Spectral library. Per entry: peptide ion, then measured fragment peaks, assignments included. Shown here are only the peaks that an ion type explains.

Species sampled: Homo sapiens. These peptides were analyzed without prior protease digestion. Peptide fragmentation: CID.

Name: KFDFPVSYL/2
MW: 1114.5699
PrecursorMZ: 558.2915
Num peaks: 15
261.123 8 b4-NH3^2
295.165 33 y2
364.187 16 y3-H2O
382.198 25 y3
391.197 8 b3
483.740 75 b8-H2O^2
492.748 24 b8^2
520.256 6 b4-H2O
538.267 84 b4
578.319 75 y5
725.387 9 y6
734.389 80 b6
803.412 20 b7-H2O
821.421 70 b7
984.481 100 b8
ID confidence: confident